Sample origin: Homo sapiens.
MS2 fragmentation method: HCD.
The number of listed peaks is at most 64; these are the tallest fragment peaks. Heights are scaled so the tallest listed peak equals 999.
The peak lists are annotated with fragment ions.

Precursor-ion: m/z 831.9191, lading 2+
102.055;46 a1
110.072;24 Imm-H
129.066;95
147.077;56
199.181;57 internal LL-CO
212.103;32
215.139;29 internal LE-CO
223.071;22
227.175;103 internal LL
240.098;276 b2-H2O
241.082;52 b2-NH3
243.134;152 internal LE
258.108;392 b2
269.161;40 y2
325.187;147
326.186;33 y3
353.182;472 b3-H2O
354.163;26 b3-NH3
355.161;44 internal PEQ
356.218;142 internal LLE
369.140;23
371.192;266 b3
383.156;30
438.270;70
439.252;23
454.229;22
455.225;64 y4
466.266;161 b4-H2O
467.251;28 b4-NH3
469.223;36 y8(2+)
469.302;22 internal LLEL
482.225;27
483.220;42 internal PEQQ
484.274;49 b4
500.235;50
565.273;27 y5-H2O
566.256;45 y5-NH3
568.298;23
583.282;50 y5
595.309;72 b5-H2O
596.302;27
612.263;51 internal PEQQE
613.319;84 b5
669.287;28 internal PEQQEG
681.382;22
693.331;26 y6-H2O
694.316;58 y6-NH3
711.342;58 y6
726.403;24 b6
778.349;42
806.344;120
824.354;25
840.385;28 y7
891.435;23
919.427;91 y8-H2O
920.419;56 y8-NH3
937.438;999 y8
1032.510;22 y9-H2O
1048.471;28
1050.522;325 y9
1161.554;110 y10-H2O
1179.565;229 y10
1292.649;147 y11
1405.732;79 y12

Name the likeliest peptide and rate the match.
- EQLLELPEQQEGHL: 99%

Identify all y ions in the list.
y2, y3, y4, y5, y6, y7, y8, y9, y10, y11 and y12.